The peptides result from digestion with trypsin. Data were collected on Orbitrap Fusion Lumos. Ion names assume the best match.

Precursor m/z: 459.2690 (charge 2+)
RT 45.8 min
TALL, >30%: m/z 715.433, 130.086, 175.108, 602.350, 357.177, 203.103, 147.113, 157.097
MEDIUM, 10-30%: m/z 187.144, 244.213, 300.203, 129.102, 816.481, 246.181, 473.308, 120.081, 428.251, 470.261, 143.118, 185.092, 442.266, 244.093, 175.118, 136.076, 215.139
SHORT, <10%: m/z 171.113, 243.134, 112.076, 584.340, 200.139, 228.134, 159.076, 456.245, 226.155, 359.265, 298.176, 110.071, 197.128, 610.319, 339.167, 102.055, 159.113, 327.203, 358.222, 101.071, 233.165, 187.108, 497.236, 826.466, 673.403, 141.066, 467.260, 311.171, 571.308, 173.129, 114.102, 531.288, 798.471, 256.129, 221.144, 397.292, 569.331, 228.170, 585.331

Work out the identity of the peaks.
immonium E 102.055; y1-18 129.102; y1-17 130.086; y1 147.113; a2 175.108; b2-18 185.092; internal-TI-28 187.144; internal-TI-18 197.128; internal-NI-28 200.139; b2 203.103; internal-TI 215.139; internal-NI 228.134; y2-18 228.170; internal-IE 243.134; internal-EN 244.093; y2 246.181; b3-18 298.176; internal-NIV 327.203; internal-IEN-18 339.167; internal-IEN 357.177; y6(2+) 358.222; y3 359.265; internal-ENIV 456.245; internal-IENI 470.261; y4 473.308; y5-18 584.340; y5 602.350; y6 715.433; y7-18 798.471; y7 816.481

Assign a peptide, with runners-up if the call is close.
TTIENIVK
Confidence: 99%

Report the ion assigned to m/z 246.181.
The signal at m/z 246.181 is annotated y2: the last 2 residues (VK), charge 1+.

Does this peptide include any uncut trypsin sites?
There are none.

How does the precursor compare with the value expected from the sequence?
The theoretical value, m/z 459.2687, yields a relative error of +0.5 ppm.